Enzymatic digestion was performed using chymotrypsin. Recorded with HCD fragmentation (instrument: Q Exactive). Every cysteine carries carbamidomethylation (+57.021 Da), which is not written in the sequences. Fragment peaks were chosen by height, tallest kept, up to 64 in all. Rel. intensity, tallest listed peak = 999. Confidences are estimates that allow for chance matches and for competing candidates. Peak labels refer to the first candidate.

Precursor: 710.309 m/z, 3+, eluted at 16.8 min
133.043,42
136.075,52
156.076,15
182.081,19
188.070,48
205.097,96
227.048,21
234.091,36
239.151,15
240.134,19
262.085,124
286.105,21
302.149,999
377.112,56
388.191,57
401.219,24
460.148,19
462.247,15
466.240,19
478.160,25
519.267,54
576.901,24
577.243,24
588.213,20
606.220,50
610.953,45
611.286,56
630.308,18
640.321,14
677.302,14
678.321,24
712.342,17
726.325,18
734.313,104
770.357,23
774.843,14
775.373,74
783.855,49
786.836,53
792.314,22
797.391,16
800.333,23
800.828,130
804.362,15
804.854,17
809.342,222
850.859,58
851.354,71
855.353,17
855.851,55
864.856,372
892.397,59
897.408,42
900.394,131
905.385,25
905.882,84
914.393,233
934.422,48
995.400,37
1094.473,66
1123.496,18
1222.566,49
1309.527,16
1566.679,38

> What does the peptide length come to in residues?
Residue count: 18.

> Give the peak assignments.
133.043: imm. C(cam)
205.097: y1
234.091: a2
262.085: b2
302.149: y2
377.112: b3
401.219: y3
460.148: b4-H2O
462.247: int PHQV
478.160: b4
588.213: b5-H2O
606.220: b5
734.313: b6
792.314: b14-NH3++
800.828: b14++
855.851: b15-H2O++
864.856: b15++
905.385: b16-H2O++
905.882: b16-NH3++
914.393: b16++
934.422: y16++
1309.527: b11

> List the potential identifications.
  TCDTQKGTCEQGPHQVPW (99%)

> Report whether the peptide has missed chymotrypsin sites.
There are none.

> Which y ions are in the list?
y1, y2, y3 and y16.

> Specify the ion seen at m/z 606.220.
Peak m/z 606.220 -> b5: the first 5 residues (TCDTQ), charge 1+.

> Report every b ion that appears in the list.
b2, b3, b4, b5, b6, b11, b14, b15 and b16.